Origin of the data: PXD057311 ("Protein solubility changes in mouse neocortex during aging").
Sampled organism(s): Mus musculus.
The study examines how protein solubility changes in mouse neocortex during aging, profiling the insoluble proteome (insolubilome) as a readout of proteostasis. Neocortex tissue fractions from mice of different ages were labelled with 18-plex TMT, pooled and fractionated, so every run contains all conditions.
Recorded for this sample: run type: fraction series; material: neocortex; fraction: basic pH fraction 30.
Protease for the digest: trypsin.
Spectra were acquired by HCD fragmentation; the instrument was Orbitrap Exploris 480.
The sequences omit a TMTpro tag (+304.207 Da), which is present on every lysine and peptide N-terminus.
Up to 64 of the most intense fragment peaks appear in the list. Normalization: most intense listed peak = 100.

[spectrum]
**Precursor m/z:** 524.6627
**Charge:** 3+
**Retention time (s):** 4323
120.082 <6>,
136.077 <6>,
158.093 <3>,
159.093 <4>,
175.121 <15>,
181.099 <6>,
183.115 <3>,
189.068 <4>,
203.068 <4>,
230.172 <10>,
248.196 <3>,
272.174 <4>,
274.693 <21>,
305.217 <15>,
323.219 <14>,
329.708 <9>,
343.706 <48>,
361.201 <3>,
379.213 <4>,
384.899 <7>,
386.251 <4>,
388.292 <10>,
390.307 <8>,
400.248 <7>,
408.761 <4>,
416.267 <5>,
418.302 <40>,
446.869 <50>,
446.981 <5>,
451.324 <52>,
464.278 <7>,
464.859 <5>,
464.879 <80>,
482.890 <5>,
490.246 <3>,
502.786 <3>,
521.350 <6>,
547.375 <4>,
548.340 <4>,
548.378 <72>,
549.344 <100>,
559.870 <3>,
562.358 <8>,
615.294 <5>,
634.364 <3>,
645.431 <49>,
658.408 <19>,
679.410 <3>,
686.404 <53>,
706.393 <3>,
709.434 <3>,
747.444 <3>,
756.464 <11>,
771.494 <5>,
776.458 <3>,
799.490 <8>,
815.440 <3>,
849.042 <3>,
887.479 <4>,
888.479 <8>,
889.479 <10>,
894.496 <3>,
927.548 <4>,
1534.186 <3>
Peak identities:
ion	m/z
y2²⁺	274.693
tag ion	305.217
y3²⁺	323.219
b3²⁺	343.706
internal HIQ	379.213
a1	390.307
b4²⁺	400.248
b1	418.302
y1	451.324
b5²⁺	464.278
a2	521.350
y2	548.378
b2	549.344
y3	645.431
a3	658.408
b3	686.404
y4-NH3	756.464
a4	771.494
b4	799.490
b5	927.548
Likeliest peptide: LMHIQPPK
Estimated confidence: 99%
Theoretical neutral mass: 1570.9514 Da
Species: Mus musculus
Residues whose order the peaks leave open: none